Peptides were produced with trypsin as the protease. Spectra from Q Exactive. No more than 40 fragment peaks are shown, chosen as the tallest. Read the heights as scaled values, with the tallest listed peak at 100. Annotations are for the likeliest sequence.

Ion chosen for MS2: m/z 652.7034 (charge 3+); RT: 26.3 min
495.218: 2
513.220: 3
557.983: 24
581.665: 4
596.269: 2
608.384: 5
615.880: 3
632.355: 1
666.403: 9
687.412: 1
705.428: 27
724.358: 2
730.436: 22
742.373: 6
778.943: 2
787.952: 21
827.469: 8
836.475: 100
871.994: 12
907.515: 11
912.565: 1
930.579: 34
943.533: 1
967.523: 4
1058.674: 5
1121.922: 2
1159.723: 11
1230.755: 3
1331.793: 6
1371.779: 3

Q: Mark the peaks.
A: y6 at 608.384, y7 at 705.428, y9 at 930.579, y10 at 1058.674, y11 at 1159.723, y12 at 1230.755, y12^2+ at 615.880, y13 at 1331.793, y13^2+ at 666.403, y15^2+ at 730.436, y16^2+ at 787.952, y17^2+ at 836.475, y18^2+ at 871.994, y18^3+ at 581.665, y19^2+ at 907.515, y16-18^2+ at 778.943, y17-18^2+ at 827.469

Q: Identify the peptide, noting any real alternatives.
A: AAAAPDGATATKPKPPPIGPK, probability 99%